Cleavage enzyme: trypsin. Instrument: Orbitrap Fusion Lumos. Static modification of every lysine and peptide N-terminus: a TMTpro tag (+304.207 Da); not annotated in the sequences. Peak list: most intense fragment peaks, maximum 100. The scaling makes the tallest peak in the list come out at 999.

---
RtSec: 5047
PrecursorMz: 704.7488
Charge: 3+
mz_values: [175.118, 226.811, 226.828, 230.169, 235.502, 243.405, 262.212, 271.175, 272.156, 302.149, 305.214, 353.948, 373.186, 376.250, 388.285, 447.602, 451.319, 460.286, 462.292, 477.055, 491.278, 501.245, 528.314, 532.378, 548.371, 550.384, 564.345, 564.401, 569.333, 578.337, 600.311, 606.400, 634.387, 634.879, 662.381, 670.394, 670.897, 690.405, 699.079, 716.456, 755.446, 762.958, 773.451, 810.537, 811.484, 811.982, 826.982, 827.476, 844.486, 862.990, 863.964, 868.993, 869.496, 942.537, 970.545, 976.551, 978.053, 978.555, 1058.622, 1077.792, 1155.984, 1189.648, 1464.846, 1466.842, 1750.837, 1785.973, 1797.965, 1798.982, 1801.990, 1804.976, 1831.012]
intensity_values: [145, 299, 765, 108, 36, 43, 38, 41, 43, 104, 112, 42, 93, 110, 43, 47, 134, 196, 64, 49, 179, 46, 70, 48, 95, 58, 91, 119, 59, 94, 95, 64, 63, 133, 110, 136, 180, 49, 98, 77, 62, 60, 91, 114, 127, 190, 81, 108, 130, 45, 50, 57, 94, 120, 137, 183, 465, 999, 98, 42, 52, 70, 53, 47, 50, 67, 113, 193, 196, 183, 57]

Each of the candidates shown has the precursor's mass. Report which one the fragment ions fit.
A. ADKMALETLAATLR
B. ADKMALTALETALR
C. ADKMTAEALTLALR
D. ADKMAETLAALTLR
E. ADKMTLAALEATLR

Option: E; peptide: ADKMTLAALEATLR.

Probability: 0.99
Peak assignments:
- 175.12: y1
- 271.18: y2-17
- 305.21: cleaved tag
- 376.25: b1
- 460.29: y4
- 462.29: b3^2+
- 491.28: b2
- 569.33: b5-18^2+
- 578.34: b5^2+
- 634.88: b6^2+
- 670.39: b7^2+
- 670.90: b7^2+ iso1
- 699.08: parent-17^3+
- 755.45: y7-18
- 773.45: y7
- 811.48: y12^2+
- 811.98: y12^2+ iso1
- 826.98: b10^2+
- 827.48: b10^2+ iso1
- 844.49: y8
- 868.99: y13^2+
- 869.50: y13^2+ iso1
- 1058.62: y10
- 1189.65: y11